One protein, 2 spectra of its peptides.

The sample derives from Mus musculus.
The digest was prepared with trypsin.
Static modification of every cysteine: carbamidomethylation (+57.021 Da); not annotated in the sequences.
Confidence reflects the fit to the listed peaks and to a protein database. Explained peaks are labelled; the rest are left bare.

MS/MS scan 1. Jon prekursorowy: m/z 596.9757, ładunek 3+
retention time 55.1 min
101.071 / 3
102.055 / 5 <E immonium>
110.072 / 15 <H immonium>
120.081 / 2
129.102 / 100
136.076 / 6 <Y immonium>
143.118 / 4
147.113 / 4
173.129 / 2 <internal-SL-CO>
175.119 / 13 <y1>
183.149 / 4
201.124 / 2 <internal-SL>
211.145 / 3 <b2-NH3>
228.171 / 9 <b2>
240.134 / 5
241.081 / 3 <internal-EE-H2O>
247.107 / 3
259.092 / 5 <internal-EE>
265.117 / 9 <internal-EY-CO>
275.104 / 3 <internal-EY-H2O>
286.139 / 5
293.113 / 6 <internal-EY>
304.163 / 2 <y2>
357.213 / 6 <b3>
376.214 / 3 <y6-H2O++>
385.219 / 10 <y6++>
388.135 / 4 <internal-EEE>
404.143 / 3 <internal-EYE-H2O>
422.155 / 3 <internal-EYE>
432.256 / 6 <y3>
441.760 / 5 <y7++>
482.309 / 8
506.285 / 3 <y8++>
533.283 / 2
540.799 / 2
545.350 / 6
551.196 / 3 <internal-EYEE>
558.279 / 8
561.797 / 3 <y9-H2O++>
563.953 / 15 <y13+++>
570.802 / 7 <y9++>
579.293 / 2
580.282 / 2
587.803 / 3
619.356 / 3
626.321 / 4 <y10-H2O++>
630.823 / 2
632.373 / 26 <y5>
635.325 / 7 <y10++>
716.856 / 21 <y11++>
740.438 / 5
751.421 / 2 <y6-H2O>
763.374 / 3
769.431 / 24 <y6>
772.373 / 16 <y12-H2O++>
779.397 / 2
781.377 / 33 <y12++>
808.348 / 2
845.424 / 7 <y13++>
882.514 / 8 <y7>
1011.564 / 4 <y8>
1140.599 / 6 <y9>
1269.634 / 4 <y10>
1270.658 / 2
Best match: VKEYEEEIHSLKER
How sure: high, 99%

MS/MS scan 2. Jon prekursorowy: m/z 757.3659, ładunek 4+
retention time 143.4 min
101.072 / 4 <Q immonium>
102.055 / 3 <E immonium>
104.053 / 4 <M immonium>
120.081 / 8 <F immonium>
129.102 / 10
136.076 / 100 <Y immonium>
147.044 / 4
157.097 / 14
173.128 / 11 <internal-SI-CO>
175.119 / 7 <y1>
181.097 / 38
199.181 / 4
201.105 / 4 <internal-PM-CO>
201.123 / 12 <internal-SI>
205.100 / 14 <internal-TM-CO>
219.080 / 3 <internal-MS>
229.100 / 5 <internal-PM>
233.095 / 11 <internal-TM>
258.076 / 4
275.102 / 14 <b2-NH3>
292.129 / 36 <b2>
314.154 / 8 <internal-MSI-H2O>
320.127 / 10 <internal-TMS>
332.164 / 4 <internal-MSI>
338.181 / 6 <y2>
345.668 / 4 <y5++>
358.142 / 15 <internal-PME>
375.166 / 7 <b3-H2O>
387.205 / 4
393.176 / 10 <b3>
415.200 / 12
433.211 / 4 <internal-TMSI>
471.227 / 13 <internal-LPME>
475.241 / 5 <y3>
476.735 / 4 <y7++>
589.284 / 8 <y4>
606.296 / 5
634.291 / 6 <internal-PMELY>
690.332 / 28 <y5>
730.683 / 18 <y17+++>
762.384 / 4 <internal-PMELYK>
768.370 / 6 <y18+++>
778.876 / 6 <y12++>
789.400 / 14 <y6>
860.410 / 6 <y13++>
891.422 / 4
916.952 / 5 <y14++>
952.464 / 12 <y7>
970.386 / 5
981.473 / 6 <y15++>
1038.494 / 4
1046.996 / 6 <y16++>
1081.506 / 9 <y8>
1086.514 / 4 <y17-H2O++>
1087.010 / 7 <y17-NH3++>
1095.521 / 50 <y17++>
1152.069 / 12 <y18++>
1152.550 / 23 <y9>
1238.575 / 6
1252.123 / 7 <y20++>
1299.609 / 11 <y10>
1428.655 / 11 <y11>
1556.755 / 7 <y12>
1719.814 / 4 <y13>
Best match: YQTMSILPMELYKEFAEYVTNHYR
How sure: high, 99%

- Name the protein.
  Ras/Rap GTPase-activating protein SynGAP (Syngap1, F6SEU4).

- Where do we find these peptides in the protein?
  YQTMSILPMELYKEFAEYVTNHYR (406-429), VKEYEEEIHSLKER (1192-1205).

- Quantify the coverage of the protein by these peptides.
  3% (38 of 1340 residues).